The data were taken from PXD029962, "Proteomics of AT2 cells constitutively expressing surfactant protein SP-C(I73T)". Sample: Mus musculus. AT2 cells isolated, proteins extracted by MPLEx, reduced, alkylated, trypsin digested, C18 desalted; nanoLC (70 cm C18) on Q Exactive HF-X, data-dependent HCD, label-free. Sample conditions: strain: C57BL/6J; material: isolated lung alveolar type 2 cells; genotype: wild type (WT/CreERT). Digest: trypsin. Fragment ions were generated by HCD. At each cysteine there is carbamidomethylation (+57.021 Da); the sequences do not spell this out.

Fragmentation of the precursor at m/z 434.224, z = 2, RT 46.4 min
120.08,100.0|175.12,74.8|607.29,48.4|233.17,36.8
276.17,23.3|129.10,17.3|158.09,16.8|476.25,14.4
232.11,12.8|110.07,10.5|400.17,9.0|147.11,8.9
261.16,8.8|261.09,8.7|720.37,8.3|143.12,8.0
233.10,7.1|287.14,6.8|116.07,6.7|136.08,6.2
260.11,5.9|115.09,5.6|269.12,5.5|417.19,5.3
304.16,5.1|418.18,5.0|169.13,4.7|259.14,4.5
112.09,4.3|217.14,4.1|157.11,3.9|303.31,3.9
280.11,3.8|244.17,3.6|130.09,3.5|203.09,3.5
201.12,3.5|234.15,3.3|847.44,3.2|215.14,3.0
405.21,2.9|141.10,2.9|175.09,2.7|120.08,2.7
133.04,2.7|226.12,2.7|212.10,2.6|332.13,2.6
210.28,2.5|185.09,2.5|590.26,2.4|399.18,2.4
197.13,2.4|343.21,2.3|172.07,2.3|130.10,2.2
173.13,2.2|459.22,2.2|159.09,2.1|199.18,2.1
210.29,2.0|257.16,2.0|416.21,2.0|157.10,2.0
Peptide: FLMAETR, probability 99%
Mods: none
Intensity explained: 63%
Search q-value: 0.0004
Precursor neutral mass: 866.433 Da
Residues whose order the peaks leave open: none
Explained peaks: 175.12 -> y1 +R, 276.17 -> y2 +T, 405.21 -> y3 +E, 476.25 -> y4 +A, 607.29 -> y5 +M, 720.37 -> y6 +L, 261.16 -> b2 +FL, 157.11 -> y1-18, 158.09 -> y1-17, 259.14 -> y2-17, 459.22 -> y4-17, 590.26 -> y5-17, 233.17 -> a2, 175.09 -> internal MA-28, 203.09 -> internal MA, 332.13 -> internal MAE, 112.09 -> imm. R-17, 120.08 -> imm. F